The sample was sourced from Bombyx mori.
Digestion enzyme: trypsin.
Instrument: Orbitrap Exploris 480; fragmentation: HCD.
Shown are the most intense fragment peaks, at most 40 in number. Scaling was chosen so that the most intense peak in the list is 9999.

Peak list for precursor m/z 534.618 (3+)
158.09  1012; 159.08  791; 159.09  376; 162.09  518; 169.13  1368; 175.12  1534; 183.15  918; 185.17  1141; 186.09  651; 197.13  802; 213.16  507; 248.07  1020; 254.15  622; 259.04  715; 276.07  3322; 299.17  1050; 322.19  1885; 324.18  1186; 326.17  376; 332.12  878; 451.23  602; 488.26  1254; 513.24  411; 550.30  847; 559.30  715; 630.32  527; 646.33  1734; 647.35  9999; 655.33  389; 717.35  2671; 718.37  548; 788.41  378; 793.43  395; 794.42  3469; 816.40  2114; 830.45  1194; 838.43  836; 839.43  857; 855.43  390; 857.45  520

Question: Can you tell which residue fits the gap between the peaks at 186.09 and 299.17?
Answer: With a residue mass of 113.08, leucine or isoleucine (L/I) matches the gap of 113.08.

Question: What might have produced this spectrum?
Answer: NALIC[Carbamidomethyl]TVLASAGQQR
Posterior probability: 0.99

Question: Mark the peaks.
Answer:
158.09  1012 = a2; 159.08  791 = n/a; 159.09  376 = n/a; 162.09  518 = n/a; 169.13  1368 = n/a; 175.12  1534 = y1; 183.15  918 = n/a; 185.17  1141 = n/a; 186.09  651 = b2; 197.13  802 = n/a; 213.16  507 = n/a; 248.07  1020 = n/a; 254.15  622 = n/a; 259.04  715 = n/a; 276.07  3322 = n/a; 299.17  1050 = b3; 322.19  1885 = n/a; 324.18  1186 = n/a; 326.17  376 = n/a; 332.12  878 = n/a; 451.23  602 = n/a; 488.26  1254 = y4; 513.24  411 = n/a; 550.30  847 = n/a; 559.30  715 = y5; 630.32  527 = n/a; 646.33  1734 = y6; 647.35  9999 = n/a; 655.33  389 = b6-18; 717.35  2671 = n/a; 718.37  548 = n/a; 788.41  378 = n/a; 793.43  395 = n/a; 794.42  3469 = n/a; 816.40  2114 = n/a; 830.45  1194 = y8; 838.43  836 = n/a; 839.43  857 = n/a; 855.43  390 = n/a; 857.45  520 = n/a
Looks chimeric with: DC[Carbamidomethyl]FPVEFR, 2+, precursor 535.24. Ions: 276.07 b2, 322.19 y2, 451.23 y3, 550.30 y4, 647.35 y5, 794.42 y6